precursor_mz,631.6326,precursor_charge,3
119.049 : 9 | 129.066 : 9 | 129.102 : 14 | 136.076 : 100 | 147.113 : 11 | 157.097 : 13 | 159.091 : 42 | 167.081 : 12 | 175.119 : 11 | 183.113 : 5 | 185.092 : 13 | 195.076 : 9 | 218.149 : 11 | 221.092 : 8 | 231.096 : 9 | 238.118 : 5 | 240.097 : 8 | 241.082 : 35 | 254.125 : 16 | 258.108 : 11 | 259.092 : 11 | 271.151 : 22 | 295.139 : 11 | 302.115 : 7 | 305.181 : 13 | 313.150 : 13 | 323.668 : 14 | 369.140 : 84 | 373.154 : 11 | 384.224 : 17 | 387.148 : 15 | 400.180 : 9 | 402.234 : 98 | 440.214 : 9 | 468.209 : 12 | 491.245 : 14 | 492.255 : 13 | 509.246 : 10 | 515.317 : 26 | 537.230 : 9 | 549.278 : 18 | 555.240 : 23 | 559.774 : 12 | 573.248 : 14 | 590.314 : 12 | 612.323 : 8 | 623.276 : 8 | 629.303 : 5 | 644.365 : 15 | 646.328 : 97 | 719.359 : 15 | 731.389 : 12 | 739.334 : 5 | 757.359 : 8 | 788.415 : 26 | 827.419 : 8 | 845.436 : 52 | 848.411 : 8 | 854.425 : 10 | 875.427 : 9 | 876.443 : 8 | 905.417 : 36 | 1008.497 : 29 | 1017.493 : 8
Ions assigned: 129.102 -> y1-18, 136.076 -> Y immonium, 147.113 -> y1, 157.097 -> SP-28 internal, 167.081 -> SP-18 internal, 185.092 -> SP internal, 218.149 -> y2, 221.092 -> YG internal, 231.096 -> a2, 240.097 -> EQ-18 internal, 241.082 -> b2-18, 258.108 -> EQ internal, 259.092 -> b2, 295.139 -> PSQ-18 internal, 305.181 -> y3, 313.150 -> PSQ internal, 369.140 -> b3-18, 384.224 -> y4-18, 387.148 -> b3, 400.180 -> SPSQ internal, 402.234 -> y4, 468.209 -> b4-18, 515.317 -> y5, 555.240 -> b5-18, 559.774 -> y11-18^2+, 573.248 -> b5, 644.365 -> y6, 731.389 -> y7, 739.334 -> b7-18, 788.415 -> y8, 827.419 -> y9-18, 845.436 -> y9, 1008.497 -> y10
Likeliest peptide: EEQVSPSQYGGSELPSAK - confident
Formula: C80H125N21O32
Monoisotopic mass: 1891.8800 Da
Precursor mass error: -2.1 ppm
Matched intensity: 62%
Backbone bonds with an ion: 13 of 17
Protein match: Zinc finger and BTB domain-containing protein 46 (ZBTB46, Q86UZ6)
Residues: 230-247
Taxon: Homo sapiens

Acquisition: The specimen is from Homo sapiens. Digestion of the proteins employed trypsin. The data were collected using HCD fragmentation.